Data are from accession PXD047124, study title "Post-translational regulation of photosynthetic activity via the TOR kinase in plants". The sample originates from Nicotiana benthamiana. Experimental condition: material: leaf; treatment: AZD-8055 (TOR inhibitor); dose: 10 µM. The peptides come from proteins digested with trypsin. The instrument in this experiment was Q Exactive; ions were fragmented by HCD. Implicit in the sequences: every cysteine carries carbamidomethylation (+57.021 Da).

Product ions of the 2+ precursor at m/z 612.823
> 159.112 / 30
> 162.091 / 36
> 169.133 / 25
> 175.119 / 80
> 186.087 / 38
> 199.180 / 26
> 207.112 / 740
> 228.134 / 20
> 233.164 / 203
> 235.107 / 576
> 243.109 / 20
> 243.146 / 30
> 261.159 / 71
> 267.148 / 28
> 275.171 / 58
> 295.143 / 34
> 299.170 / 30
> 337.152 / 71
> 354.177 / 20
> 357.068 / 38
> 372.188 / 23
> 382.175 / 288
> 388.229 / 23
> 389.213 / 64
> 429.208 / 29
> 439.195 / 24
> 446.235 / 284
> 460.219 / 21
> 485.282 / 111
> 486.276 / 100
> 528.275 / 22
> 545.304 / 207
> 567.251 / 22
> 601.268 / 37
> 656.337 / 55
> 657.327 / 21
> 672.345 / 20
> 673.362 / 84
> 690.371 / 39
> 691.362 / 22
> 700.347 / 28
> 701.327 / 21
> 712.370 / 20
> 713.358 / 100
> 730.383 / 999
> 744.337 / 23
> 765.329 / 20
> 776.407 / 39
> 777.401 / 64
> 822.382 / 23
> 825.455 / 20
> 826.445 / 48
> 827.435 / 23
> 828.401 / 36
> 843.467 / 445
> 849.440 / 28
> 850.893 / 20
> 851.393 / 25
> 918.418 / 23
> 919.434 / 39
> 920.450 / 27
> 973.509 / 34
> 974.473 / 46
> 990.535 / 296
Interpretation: SFFLGQVGNGAK [confident, 99%]
Theoretical neutral mass: 1223.6299 Da; Explained intensity: 79%; Bonds covered: 8 of 11; Neutral mass: 1223.631 Da; Order taken from the database: S1-F2, G10-K12
What each peak is:
m/z 275.171: y3
m/z 389.213: y4
m/z 446.235: y5
m/z 545.304: y6
m/z 673.362: y7
m/z 730.383: y8
m/z 843.467: y9
m/z 990.535: y10
m/z 235.107: b2
m/z 382.175: b3
m/z 372.188: y4-NH3
m/z 429.208: y5-NH3
m/z 528.275: y6-NH3
m/z 656.337: y7-NH3
m/z 713.358: y8-NH3
m/z 826.445: y9-NH3
m/z 973.509: y10-NH3
m/z 207.112: a2
m/z 354.177: a3
m/z 186.087: int. GQ
m/z 228.134: int. QV
m/z 233.164: int. FL-CO
m/z 243.109: int. NGA
m/z 261.159: int. FL
m/z 267.148: int. FF-CO
m/z 295.143: int. FF
m/z 299.170: int. LGQ